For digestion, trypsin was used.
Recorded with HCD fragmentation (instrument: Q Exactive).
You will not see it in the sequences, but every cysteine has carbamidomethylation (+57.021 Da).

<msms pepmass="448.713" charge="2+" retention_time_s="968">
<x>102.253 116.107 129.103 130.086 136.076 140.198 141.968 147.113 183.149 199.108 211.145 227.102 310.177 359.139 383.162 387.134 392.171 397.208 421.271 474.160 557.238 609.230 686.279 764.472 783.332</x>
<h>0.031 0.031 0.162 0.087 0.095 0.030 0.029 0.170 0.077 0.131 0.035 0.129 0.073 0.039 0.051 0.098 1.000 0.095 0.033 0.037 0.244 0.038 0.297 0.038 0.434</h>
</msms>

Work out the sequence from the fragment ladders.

The precursor ion (m/z 448.713, charge 2+) has a neutral mass of 895.411 Da.

y-ion ladder, read starting at the C-terminus, from H2O plus a proton (19.018):
y1 147.113: +128.095 = K
y2 310.177: +163.064 = Y
y3 397.208: +87.031 = S
y4 557.238: +160.030 = C(+57.02)
y5 686.279: +129.041 = E
y6 783.332: +97.053 = P
Delta mass, final y ion to intact peptide (MH+): 113.09 = L/I

The peptide in the match is LPECSYK, at 895.411 Da by calculation. The ladders do not distinguish L from I.

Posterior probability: 99%
Peaks accounted for: 129.103: y1-H2O; 130.086: y1-NH3; 136.076: Imm-Y; 147.113: y1; 183.149: a2; 199.108: internal-PE-CO; 211.145: b2; 227.102: internal-PE; 310.177: y2; 383.162: y6-H2O^2; 387.134: internal-PEC; 392.171: y6^2; 397.208: y3; 557.238: y4; 686.279: y5; 783.332: y6